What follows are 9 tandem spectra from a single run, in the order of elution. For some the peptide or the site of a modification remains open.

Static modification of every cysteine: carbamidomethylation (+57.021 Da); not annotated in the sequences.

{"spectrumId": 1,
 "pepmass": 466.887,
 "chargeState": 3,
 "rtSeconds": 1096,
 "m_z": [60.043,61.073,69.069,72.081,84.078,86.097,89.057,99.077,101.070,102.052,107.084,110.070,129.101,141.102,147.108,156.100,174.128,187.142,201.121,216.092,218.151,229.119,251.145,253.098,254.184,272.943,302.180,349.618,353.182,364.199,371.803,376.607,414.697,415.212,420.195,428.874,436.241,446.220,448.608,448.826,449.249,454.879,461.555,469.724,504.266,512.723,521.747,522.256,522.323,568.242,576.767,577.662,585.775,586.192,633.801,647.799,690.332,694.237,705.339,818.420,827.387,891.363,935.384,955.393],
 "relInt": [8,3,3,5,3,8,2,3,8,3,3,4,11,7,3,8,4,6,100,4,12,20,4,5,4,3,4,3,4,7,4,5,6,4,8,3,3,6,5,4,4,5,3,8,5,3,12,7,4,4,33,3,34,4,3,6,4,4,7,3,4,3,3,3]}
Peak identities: 218.151 = y2, 690.332 = y6, 827.387 = y7, 521.747 = y9²⁺, 585.775 = y10²⁺, 229.119 = b2, 129.101 = y1-H2O, 576.767 = y10-H2O²⁺, 633.801 = y11-NH3²⁺, 201.121 = a2, 86.097 = L/I immonium, 101.070 = Q immonium, 110.070 = H immonium
Putative peptide: DIQSQHDDLEAK - 90%
PTMs: none
Theoretical neutral mass: 1397.6423 Da
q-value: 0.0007
Order taken from the database: D1-I2, S4-Q5, D7-E10, A11-K12

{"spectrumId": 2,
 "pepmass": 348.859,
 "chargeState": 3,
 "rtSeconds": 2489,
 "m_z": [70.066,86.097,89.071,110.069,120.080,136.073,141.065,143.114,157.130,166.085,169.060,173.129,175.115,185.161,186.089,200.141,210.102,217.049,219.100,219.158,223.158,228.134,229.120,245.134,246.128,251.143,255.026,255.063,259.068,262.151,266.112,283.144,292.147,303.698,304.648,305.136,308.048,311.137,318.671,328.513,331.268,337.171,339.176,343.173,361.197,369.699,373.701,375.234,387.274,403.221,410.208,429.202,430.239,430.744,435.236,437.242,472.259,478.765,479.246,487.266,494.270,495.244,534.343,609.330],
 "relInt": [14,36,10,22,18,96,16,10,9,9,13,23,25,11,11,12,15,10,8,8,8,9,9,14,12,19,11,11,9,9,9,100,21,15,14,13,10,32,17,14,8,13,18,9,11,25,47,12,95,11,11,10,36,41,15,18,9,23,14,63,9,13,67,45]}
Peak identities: 262.151 = y2, 375.234 = y3, 609.330 = y5, 373.701 = y6²⁺, 430.239 = y7²⁺, 487.266 = y8²⁺, 186.089 = b2, 169.060 = b2-NH3, 210.102 = b4-NH3²⁺, 283.144 = b5-H2O²⁺, 86.097 = L/I immonium, 110.069 = H immonium, 120.080 = F immonium
Putative peptide: ANLHFSLSR - 99%
PTMs: none
Theoretical neutral mass: 1043.5512 Da
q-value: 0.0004
Order taken from the database: F5-S6, S8-R9

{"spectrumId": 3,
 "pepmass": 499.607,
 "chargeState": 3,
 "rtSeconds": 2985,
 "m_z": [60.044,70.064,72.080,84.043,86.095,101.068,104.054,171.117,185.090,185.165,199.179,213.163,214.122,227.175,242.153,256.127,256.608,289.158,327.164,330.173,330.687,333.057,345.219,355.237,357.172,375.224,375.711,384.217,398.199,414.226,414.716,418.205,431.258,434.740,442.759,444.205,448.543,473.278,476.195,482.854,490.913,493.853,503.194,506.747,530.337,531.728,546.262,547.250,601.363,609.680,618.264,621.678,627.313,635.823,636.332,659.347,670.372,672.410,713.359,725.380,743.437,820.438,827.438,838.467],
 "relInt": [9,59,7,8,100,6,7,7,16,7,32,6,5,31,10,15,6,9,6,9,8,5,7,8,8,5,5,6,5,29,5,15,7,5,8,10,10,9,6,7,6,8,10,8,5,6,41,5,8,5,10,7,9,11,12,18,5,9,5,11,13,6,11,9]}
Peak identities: 289.158 = y2, 418.205 = y3, 546.262 = y4, 659.347 = y5, 330.173 = y5²⁺, 827.438 = y7, 414.226 = y7²⁺, 635.823 = y12²⁺, 227.175 = b2, 670.372 = b7, 838.467 = b9, 713.359 = y6-NH3, 627.313 = y12-NH3²⁺, 199.179 = a2, 256.127 = int SPA, 60.044 = S immonium, 70.064 = P immonium, 84.043 = E-H2O immonium, 86.095 = L/I immonium
Putative peptide: LILGADSPAIQENR - 90%
PTMs: none
Theoretical neutral mass: 1495.7995 Da
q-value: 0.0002
Order taken from the database: L3-S7, P8-A9, N13-R14

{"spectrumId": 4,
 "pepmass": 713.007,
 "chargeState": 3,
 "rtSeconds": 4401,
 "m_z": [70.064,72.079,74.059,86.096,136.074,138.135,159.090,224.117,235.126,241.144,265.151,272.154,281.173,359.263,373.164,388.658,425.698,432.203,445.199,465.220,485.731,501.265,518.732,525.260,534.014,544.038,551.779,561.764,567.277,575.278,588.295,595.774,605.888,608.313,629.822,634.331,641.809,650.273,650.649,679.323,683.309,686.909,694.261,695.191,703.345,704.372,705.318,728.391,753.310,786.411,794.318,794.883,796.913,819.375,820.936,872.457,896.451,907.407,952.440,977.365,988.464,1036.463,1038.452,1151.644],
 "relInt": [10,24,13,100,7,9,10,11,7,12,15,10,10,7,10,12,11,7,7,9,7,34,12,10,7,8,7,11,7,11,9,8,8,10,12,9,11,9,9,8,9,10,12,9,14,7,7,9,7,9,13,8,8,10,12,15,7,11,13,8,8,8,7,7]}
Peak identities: 74.059 = y1²⁺, 501.265 = y4, 728.391 = y6, 988.464 = y8, 794.318 = b6, 907.407 = b7, 1036.463 = b8, 518.732 = b8²⁺, 575.278 = b9²⁺, 705.318 = b11²⁺, 485.731 = y8-H2O²⁺, 388.658 = b6-H2O²⁺, 445.199 = b7-H2O²⁺, 70.064 = P immonium, 86.096 = L/I immonium
Putative peptide: RNDCFTIEIMENLPQEK - 90%
PTMs: only the fixed ones
Theoretical neutral mass: 2135.9980 Da
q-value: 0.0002
Order taken from the database: R1-T6, M10-E11, N12-L13, P14-E16

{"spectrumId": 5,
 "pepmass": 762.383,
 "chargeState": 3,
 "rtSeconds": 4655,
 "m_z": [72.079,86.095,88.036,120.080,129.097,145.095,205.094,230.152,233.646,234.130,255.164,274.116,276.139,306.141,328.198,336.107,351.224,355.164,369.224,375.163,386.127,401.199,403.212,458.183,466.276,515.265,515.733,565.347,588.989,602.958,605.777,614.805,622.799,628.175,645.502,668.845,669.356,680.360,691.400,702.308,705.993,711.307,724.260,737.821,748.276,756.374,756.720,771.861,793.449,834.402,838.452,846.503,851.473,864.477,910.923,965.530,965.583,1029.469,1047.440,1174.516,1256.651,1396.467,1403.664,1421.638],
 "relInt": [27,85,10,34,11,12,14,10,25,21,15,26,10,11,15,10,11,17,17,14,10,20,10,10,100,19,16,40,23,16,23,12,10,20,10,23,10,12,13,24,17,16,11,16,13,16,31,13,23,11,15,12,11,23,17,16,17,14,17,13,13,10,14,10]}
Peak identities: 369.224 = y3, 466.276 = y4, 233.646 = y4²⁺, 565.347 = y5, 680.360 = y6, 793.449 = y7, 864.477 = y8, 965.530 = y9, 1256.651 = y12, 458.183 = b5, 1029.469 = b10, 1421.638 = b14, 756.374 = p-H2O³⁺, 306.141 = int GFT, 401.199 = int TALD, 72.079 = V immonium, 86.095 = L/I immonium, 120.080 = F immonium
Putative peptide: VGEGDVAQCISGFTALDVPPPR - 90%
PTMs: only the fixed ones
Theoretical neutral mass: 2284.1158 Da
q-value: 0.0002
Order taken from the database: V1-D5, V6-I10, S11-F13, P20-R22

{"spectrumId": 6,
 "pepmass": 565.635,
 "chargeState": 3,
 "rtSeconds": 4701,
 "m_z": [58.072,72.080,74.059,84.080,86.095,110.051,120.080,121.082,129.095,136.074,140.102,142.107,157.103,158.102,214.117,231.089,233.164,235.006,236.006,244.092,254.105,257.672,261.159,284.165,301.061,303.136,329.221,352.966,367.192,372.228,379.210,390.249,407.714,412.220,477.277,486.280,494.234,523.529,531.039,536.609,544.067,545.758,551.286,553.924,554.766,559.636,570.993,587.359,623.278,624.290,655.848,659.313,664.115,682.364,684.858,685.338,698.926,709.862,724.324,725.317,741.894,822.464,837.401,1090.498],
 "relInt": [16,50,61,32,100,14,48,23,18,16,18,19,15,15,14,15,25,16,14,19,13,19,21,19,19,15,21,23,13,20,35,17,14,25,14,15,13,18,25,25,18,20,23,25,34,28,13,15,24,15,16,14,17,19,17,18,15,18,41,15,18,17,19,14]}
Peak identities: 379.210 = y3, 494.234 = y4, 623.278 = y5, 724.324 = y6, 837.401 = y7, 554.766 = y10²⁺, 261.159 = b2, 587.359 = b6, 303.136 = y5-H2O²⁺, 545.758 = y10-H2O²⁺, 233.164 = a2, 214.117 = int VGG, 72.080 = V immonium, 74.059 = T immonium, 86.095 = L/I immonium, 120.080 = F immonium
Putative peptide: IFVGGLPSSLTEDGFR - 90%
PTMs: none
Theoretical neutral mass: 1693.8675 Da
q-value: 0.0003
Order taken from the database: I1-F2, V3-L6, P7-S9, G14-R16

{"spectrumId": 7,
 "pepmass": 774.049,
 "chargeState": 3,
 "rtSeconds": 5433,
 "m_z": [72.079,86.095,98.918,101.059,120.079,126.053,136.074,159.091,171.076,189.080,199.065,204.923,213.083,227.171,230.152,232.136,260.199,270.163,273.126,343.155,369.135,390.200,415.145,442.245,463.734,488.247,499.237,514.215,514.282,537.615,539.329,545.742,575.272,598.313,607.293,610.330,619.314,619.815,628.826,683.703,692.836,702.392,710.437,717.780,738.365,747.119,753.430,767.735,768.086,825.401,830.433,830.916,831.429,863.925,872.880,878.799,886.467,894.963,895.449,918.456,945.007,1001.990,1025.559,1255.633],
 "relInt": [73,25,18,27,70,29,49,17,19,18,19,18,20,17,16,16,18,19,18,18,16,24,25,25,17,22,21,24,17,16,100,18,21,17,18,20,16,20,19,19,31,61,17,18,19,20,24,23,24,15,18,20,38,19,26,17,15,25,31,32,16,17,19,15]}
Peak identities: 830.433 = y15²⁺, 894.963 = y16²⁺, 1001.990 = y18²⁺, 415.145 = b4-H2O, 514.215 = b5-H2O, 72.079 = V immonium, 86.095 = L/I immonium, 120.079 = F immonium
Putative peptide: ESTDVEDLFIAHISGMDTLAR - 60%

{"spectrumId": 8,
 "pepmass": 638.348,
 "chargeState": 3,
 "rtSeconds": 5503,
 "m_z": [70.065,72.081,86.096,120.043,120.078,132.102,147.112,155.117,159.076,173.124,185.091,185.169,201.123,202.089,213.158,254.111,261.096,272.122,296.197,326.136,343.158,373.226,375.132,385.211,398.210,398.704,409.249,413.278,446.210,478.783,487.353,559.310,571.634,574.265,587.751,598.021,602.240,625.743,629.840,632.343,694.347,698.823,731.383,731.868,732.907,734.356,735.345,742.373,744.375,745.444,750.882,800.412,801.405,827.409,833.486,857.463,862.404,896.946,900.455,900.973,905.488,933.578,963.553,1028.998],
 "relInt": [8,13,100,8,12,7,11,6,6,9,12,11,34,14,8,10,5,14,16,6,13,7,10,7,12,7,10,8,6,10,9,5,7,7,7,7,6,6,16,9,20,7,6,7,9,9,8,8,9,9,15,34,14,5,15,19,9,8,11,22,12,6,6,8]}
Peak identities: 147.112 = y1, 745.444 = y6, 373.226 = y6²⁺, 963.553 = y8, 750.882 = y12²⁺, 800.412 = y13²⁺, 571.634 = y14³⁺, 900.455 = y15²⁺, 201.123 = b2, 413.278 = b4, 742.373 = y12-NH3²⁺, 296.197 = b3-H2O, 173.124 = a2, 632.343 = p-H2O³⁺, 343.158 = int VNE, 375.132 = int NEM, 72.081 = V immonium, 86.096 = L/I immonium, 120.078 = F immonium
Putative peptide: LSLVNEMYFAITLDRK - 90%
PTMs: none
Theoretical neutral mass: 1912.0128 Da
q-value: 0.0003
Order taken from the database: N5-Y8, F9-A10, I11-R15

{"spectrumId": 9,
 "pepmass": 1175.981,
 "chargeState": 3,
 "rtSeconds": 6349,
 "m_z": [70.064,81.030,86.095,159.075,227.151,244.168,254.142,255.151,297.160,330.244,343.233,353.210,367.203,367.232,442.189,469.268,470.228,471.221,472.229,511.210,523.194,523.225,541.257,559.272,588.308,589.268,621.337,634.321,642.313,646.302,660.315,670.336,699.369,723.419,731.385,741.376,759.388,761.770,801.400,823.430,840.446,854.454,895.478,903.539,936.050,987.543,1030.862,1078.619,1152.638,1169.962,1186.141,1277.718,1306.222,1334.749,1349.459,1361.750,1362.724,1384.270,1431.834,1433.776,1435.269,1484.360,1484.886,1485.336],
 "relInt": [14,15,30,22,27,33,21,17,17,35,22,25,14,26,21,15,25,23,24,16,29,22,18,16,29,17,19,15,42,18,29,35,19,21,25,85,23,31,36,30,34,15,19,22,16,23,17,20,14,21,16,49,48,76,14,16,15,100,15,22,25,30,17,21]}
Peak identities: 244.168 = y2, 343.233 = y3, 1361.750 = y12, 1277.718 = y24²⁺, 1306.222 = y25²⁺, 1334.749 = y26²⁺, 1384.270 = y27²⁺, 1484.360 = y29²⁺, 159.075 = b2, 559.272 = b6, 660.315 = b7, 759.388 = b8, 470.228 = b5-H2O, 541.257 = b6-H2O, 642.313 = b7-H2O, 741.376 = b8-H2O, 840.446 = b9-H2O, 1169.962 = p-H2O³⁺, 70.064 = P immonium, 86.095 = L/I immonium
Putative peptide: ASITDATVVGGPSLNGLALAVEKPGLFIVDYNVPK - 90%
PTMs: none
Theoretical neutral mass: 3524.9130 Da
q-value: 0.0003
Order taken from the database: A1-S2, I3-A6, P12-K23, P24-N32, P34-K35

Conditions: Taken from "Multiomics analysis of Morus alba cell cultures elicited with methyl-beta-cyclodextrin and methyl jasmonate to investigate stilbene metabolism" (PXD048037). The sample comes from Morus alba. Morus alba cell suspension cultures were elicited with methyl-beta-cyclodextrin plus methyl jasmonate to study stilbene biosynthesis. Elicited and control cultures were sampled over a time course, and label-free proteomics was run at 24, 48 and 72 hours alongside RNA-seq used to reannotate the genome. Digest: trypsin. Fragmentation by CID; spectra measured on 6550 iFunnel Q-TOF LC/MS.